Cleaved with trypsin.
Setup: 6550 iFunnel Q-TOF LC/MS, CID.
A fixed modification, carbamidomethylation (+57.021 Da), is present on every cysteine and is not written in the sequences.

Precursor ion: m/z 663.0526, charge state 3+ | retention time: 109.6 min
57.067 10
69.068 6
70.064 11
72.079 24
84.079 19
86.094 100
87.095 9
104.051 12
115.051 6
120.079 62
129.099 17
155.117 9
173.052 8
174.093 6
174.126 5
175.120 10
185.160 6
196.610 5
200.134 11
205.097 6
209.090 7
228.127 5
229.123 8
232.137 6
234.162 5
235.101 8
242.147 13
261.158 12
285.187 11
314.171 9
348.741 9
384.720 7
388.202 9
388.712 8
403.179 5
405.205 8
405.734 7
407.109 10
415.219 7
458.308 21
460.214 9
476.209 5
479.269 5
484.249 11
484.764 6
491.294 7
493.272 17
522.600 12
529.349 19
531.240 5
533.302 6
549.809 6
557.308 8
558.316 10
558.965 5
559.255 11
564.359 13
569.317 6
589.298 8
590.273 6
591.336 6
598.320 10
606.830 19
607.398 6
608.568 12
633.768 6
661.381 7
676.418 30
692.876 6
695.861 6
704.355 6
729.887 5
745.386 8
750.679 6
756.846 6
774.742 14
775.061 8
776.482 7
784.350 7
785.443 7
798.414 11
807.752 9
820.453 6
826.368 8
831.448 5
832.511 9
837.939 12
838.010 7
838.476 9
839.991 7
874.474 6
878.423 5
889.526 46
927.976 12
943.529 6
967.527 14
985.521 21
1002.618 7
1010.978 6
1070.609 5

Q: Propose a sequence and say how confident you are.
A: EALKEPVAFLGGVFAGLLR
Confidence in the match: 99%

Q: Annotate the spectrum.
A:
175.12,y1
458.31,y4
529.35,y5
676.42,y6
832.51,y8
889.53,y9
1002.62,y10
314.17,b3
838.48,b8
985.52,b9
493.27,b9^2+
549.81,b10^2+
606.83,b12^2+
820.45,b8-18
967.53,b9-18
484.76,b9-17^2+
569.32,b11-18^2+
598.32,b12-17^2+
115.05,internal GG
261.16,internal FL
70.06,imm P
72.08,imm V
86.09,imm L/I
120.08,imm F